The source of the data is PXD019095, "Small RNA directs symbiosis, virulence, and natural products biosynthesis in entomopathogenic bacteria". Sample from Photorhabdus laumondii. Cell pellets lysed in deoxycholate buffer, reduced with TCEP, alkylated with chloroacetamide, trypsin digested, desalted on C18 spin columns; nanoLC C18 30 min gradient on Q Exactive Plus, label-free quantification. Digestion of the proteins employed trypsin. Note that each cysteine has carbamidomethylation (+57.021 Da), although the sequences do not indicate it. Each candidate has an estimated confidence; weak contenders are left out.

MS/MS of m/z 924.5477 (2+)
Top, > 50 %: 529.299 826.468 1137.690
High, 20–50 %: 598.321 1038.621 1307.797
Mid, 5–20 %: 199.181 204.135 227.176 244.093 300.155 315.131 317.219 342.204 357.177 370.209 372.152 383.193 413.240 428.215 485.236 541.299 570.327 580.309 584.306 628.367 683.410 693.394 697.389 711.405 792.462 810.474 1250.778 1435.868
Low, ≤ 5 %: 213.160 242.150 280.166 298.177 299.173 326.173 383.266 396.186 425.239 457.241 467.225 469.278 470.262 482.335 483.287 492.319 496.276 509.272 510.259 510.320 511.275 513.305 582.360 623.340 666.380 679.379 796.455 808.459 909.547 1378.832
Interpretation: LLDAGAGIVIVPTVPDLGK
Probability correct: 99%
Alternative assignments: none in contention
Mods: none | Calculated mass: 1847.0768 Da | Precursor error: +2.2 ppm | Matched intensity: 83% | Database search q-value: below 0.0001 | Protein: Autotransporter domain-containing protein (GPY51_04790, A0A6L9JJC8) | Residues: 149-167 | Species: Photorhabdus laumondii
Peak annotations:
204.135: y2
317.219: y3
529.299: y5
628.367: y6
826.468: y8
1038.621: y10
1137.690: y11
1250.778: y12
1307.797: y13
1378.832: y14
1435.868: y15
227.176: b2
342.204: b3
413.240: b4
470.262: b5
541.299: b6
598.321: b7
711.405: b8
810.474: b9
808.459: y8-H2O
580.309: b7-H2O
693.394: b8-H2O
792.462: b9-H2O
199.181: a2
513.305: a6
570.327: a7
683.410: a8
213.160: internal IV
242.150: internal AGI
244.093: internal DAG
280.166: internal VPT-H2O
298.177: internal VPT
299.173: internal GAGI
300.155: internal LDA
315.131: internal DAGA
326.173: internal PDL
357.177: internal LDAG
383.193: internal PDLG
383.266: internal GIVI
425.239: internal VPDL
510.259: internal PTVPD
623.340: internal PTVPDL